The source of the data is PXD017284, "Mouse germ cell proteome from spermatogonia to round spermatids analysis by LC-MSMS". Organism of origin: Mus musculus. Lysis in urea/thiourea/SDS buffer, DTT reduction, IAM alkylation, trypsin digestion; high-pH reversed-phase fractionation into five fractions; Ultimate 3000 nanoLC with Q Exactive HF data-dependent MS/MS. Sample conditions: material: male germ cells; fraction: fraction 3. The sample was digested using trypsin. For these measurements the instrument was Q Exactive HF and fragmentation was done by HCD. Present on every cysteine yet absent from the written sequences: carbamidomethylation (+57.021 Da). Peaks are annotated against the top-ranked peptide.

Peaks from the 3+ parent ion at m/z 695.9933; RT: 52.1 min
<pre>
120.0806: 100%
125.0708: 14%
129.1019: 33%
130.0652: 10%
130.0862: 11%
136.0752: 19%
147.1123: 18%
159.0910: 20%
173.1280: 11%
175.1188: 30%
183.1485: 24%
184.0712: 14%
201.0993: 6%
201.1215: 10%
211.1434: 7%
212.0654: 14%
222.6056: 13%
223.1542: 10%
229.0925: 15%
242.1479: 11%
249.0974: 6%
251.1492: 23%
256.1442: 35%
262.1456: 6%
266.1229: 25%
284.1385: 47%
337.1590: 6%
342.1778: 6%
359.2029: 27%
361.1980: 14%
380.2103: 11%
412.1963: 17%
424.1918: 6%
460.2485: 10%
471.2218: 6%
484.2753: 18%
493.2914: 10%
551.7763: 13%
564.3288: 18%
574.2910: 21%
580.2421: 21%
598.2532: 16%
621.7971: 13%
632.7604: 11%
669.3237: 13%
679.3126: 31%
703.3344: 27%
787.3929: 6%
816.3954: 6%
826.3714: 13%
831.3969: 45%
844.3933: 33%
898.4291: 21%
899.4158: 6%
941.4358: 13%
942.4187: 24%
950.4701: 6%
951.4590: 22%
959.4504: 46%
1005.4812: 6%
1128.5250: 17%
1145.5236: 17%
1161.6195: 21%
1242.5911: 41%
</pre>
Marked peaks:
120.0806	imm. F
159.0910	imm. W
175.1188	y1
249.0974	b2-NH3
256.1442	int PW-CO
262.1456	y2
266.1229	b2
284.1385	int PW
337.1590	b3
342.1778	y3-NH3
359.2029	y3
412.1963	int PWQ
424.1918	b4
460.2485	y4
471.2218	b9²⁺
574.2910	y5
580.2421	b6-H2O
598.2532	b6
621.7971	y10²⁺
679.3126	b7-H2O
703.3344	y6
816.3954	a8
826.3714	b8-H2O
831.3969	y7
844.3933	b8
941.4358	b9
942.4187	y8-NH3
959.4504	y8
1145.5236	y9
1242.5911	y10
Putative peptide: HQASSSVFPWQQENTPSR (secure)
Modifications: none
Chemical formula: C90H132N28O30
Calculated monoisotopic mass: 2084.9664 Da
Share of listed intensity explained: 60%
Backbone bonds with an ion: 14 of 17
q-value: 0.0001
Observed mass: 2084.958 Da